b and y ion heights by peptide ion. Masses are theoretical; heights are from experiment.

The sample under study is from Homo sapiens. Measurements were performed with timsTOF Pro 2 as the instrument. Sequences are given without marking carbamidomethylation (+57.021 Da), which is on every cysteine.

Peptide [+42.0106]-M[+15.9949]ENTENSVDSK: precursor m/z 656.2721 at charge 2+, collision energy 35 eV
349.1718:1000 [y3]; 448.2402:518 [y4]; 993.4484:470 [y9]; 534.1865:434 [b4]; 778.3577:277 [y7]; 649.3151:133 [y6]; 879.4054:133 [y8]

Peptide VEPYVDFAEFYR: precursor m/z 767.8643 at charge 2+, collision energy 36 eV
614.2933:1000 [y4]; 947.4258:789 [y7]; 685.3304:589 [y5]; 1046.4941:533 [y8]; 326.1711:522 [b3]; 921.4352:500 [b8]; 229.1183:478 [b2]; 489.2344:467 [b4]
588.3028:456 [b5]; 832.3988:444 [y6]; 338.1823:322 [y2]; 485.2507:267 [y3]; 1209.5575:233 [y9]

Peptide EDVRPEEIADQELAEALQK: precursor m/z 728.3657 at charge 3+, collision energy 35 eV
659.3723:1000 [y6]; 772.4564:639 [y7]; 855.3843:494 [b7]; 901.4989:471 [y8]; 588.3351:391 [y5]; 459.2926:371 [y4]; 641.7991:312 [b11^2+]; 388.2554:258 [y3]
1039.5055:223 [b9]; 968.4683:215 [b8]; 706.3204:210 [b12^2+]; 726.3417:207 [b6]; 275.1714:174 [y2]; 451.2531:171 [y8^2+]; 484.7378:169 [b8^2+]; 515.2824:169 [y9^2+]
520.2563:164 [b9^2+]; 386.7318:146 [y7^2+]; 762.8625:138 [b13^2+]; 428.1958:130 [b7^2+]; 500.2463:130 [b4]; 577.7698:125 [b10^2+]; 664.8564:118 [y12^2+]; 1029.5575:118 [y9]
245.0768:115 [b2]; 572.7958:110 [y10^2+]; 798.3810:110 [b14^2+]; 970.0102:105 [y17^2+]; 898.4209:102 [b16^2+]; 1411.6335:97 [b12]; 344.1452:82 [b3]; 1154.5323:74 [b10]
1215.6216:74 [y11]; 842.4254:69 [y15^2+]; 920.4760:36 [y16^2+]; 1282.5909:28 [b11]; 1144.5845:26 [y10]

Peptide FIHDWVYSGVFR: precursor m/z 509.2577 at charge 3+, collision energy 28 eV
565.3093:1000 [y5]; 728.3726:623 [y6]; 478.2773:550 [y4]; 421.2558:411 [y3]; 798.3933:411 [b6]; 322.1874:358 [y2]; 398.2187:311 [b3]; 699.3250:292 [b5]
513.2456:265 [b4]; 350.1661:139 [b5^2+]

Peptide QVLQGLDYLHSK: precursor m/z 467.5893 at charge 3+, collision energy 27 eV
647.3511:1000 [y5]; 762.3781:951 [y6]; 371.2037:890 [y3]; 438.2347:768 [y7^2+]; 587.3168:768 [y10^2+]; 1060.5422:598 [y9]; 466.7455:585 [y8^2+]; 484.2878:573 [y4]
932.4836:573 [y8]; 234.1448:561 [y2]; 530.7747:439 [y9^2+]; 381.6927:354 [y6^2+]; 754.4094:329 [b7]; 341.2183:293 [b3]; 228.1343:122 [b2]; 469.2769:122 [b4]
526.2984:122 [b5]

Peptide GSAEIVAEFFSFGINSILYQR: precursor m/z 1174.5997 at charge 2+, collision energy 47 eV
466.2408:1000 [y3]; 579.3250:918 [y4]; 458.2245:521 [b5]; 628.3301:521 [b7]; 757.3727:488 [b8]; 557.2930:471 [b6]; 1063.5895:439 [y9]; 303.1775:423 [y2]
779.4410:358 [y6]; 904.4411:350 [b9]; 1051.5095:309 [b10]; 1444.7583:268 [y12]; 1285.6100:228 [b12]; 893.4839:211 [y7]; 1138.5415:211 [b11]; 1210.6578:179 [y10]
692.4090:106 [y5]; 345.1405:89 [b4]; 1006.5680:89 [y8]; 1297.6899:89 [y11]; 1342.6313:81 [b13]

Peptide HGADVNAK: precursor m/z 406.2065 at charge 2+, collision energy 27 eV
381.1517:1000 [b4]; 480.2201:913 [b5]; 617.3253:765 [y6]; 218.1499:669 [y2]; 674.3468:487 [y7]; 665.3002:469 [b7]; 594.2631:443 [b6]; 546.2882:313 [y5]
431.2613:252 [y4]; 332.1928:217 [y3]; 266.1248:104 [b3]

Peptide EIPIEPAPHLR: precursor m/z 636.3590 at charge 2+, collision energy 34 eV
690.4045:1000 [y6]; 819.4471:861 [y7]; 340.1867:680 [b3]; 1029.5840:394 [y9]; 243.1339:353 [b2]; 522.3147:336 [y4]; 453.2708:328 [b4]; 932.5312:312 [y8]
593.3518:229 [y5]; 288.2030:213 [y2]

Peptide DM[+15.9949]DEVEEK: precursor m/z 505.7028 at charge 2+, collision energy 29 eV
633.3090:1000 [y5]; 748.3359:820 [y6]; 507.1392:690 [b4]; 276.1554:560 [y2]; 378.0966:470 [b3]; 504.2664:430 [y4]; 263.0696:330 [b2]; 606.2076:240 [b5]
405.1980:110 [y3]